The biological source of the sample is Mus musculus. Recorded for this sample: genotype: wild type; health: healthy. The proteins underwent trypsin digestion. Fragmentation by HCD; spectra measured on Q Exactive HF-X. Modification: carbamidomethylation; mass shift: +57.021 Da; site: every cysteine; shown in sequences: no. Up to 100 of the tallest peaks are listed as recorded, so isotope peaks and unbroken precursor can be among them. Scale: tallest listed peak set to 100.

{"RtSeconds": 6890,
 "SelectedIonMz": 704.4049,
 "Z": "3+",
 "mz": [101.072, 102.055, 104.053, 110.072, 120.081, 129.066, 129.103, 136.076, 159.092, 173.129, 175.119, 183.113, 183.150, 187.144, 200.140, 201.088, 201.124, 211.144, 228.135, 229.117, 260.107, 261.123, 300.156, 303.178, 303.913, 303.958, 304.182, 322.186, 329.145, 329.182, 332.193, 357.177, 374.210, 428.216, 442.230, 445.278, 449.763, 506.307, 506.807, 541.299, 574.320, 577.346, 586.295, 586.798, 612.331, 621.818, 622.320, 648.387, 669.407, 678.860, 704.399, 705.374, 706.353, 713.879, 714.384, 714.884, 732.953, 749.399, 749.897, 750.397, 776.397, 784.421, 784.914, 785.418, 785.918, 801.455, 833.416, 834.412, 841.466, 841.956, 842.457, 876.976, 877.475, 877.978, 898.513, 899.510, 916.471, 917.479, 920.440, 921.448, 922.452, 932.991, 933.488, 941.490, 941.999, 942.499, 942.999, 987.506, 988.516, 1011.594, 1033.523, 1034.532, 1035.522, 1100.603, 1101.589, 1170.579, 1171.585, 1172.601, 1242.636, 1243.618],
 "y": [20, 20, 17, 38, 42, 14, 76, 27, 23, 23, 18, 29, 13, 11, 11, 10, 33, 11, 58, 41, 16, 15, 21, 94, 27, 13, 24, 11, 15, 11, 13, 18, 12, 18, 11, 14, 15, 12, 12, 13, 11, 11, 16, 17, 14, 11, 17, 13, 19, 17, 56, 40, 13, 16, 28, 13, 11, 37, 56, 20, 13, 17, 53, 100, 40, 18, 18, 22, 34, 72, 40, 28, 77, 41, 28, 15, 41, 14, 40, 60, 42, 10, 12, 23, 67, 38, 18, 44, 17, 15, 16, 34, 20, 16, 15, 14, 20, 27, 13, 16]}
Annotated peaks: 102.055 [immonium E], 129.103 [y_1-H2O], 136.076 [immonium Y], 159.092 [immonium W], 200.140 [y_2-H2O], 201.124 [y_2-NH3], 332.193 [y_3], 445.278 [y_4], 449.763 [b_7^2+], 506.307 [b_8^2+], 506.807 [b_8^2+ iso1], 574.320 [y_5], 704.399 [precursor^3+], 784.421 [y_7-NH3], 785.418 [y_14-NH3^2+], 785.918 [y_14-NH3^2+ iso1], 801.455 [y_7], 898.513 [b_7], 899.510 [b_7 iso1], 916.471 [y_8], 917.479 [y_8 iso1], 987.506 [y_9], 988.516 [y_9 iso1], 1011.594 [b_8], 1100.603 [y_10]
Candidates:
1. WKLPIPYILADNLELNAK: 0.90
Mods: none; Error: +4.8 ppm; Intensity explained: 26%; Bonds covered: 8 of 17; From protein: Meprin A subunit alpha (Mep1a, P28825); Protein positions: 74-91; Neutral mass: 2110.193 Da